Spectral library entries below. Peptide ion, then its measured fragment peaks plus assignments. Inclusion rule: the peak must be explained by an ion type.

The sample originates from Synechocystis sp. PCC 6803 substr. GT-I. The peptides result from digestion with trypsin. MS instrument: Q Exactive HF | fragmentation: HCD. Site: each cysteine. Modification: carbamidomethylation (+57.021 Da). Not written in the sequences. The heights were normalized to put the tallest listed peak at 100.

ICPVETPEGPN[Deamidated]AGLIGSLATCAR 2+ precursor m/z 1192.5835
169.134 | 14 = internal PV-CO
175.119 | 4 = y1
197.129 | 13 = internal PV
246.127 | 5 = a2
246.156 | 2 = y2
274.122 | 26 = b2
326.171 | 27 = internal PVE
357.159 | 9 = internal CPV
371.174 | 4 = b3
406.187 | 4 = y3
427.219 | 27 = internal PVET
442.248 | 3 = a4
470.243 | 8 = b4
486.201 | 9 = internal CPVE
496.203 | 5 = internal PEGPN[Deamidated]
507.234 | 8 = y4
567.240 | 3 = internal PEGPN[Deamidated]A
571.290 | 3 = a5
578.271 | 9 = y5
599.286 | 8 = b5
653.315 | 5 = internal PVETPE
672.338 | 4 = a6
682.323 | 11 = b6-H2O
691.355 | 4 = y6
700.333 | 12 = b6
729.872 | 4 = y15^2
778.388 | 3 = y7
833.914 | 3 = y17-H2O^2
835.409 | 24 = y8
842.920 | 29 = y17^2
893.443 | 10 = y18^2
948.492 | 11 = y9
983.444 | 3 = b9
1047.020 | 9 = y21-H2O^2
1056.026 | 30 = y21^2
1061.577 | 3 = y10
1118.599 | 20 = y11
1136.042 | 3 = y22^2
1189.636 | 44 = y12
1304.664 | 13 = y13
1401.716 | 21 = y14
1458.737 | 22 = y15
1587.785 | 6 = y16
1666.826 | 4 = y17-H2O
1684.833 | 100 = y17
1785.881 | 23 = y18
1896.909 | 4 = y19-H2O
1914.924 | 15 = y19
2111.048 | 10 = y21
How sure: 0.99